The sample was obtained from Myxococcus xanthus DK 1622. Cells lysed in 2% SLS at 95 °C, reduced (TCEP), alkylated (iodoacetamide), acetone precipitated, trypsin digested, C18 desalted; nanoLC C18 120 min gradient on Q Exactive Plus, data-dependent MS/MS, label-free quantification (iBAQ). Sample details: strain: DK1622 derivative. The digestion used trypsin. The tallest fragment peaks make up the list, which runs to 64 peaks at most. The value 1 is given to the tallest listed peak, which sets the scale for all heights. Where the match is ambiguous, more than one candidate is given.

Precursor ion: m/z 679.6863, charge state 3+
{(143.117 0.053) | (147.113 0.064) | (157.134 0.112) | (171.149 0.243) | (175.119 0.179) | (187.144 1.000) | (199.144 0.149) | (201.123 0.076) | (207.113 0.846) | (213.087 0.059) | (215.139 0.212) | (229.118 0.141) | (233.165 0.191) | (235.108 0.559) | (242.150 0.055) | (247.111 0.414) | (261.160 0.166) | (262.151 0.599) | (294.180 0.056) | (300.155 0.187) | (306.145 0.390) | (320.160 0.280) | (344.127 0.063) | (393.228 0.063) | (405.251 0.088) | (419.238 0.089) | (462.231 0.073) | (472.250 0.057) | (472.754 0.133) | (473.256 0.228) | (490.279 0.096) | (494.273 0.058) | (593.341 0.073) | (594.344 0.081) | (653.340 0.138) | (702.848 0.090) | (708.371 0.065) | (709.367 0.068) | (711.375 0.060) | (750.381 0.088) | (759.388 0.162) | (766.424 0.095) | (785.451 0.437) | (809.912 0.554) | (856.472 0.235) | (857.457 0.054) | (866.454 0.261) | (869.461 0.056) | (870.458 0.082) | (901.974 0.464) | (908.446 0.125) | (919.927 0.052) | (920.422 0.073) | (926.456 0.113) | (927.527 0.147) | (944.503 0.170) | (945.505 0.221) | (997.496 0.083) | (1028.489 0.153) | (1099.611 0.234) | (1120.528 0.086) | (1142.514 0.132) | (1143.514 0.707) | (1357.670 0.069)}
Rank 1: SFAITLQRPDGTPLYDSR
Conf.: very strong
Mods: none
Formula: C90H141N25O29
Calculated mass: 2036.0327 Da
Precursor mass error: +2.1 ppm
Share of listed intensity explained: 36%
Bond coverage: 10 of 17
Protein: Methyl-accepting chemotaxis protein (MXAN_0878, Q1DDY4)
Organism: Myxococcus xanthus
Order not shown by the fragments: S1-F2, Q7-R8, P9-D10, G11-T12, P13-D16
Explained peaks:
- y1, 175.12
- y2, 262.15
- y6, 750.38
- y8, 908.45
- y10, 1120.53
- y12^2+, 702.85
- y13^2+, 759.39
- y14^2+, 809.91
- y15^2+, 866.45
- y16^2+, 901.97
- b2, 235.11
- b3, 306.15
- y15-H2O^2+, 857.46
- a2, 207.11
Apparently also in the isolation window: TIDGDFDVTAFR (2+), giving b2 215.14, y3 393.23, y4 494.27, y5 593.34, y6 708.37, y10 1142.51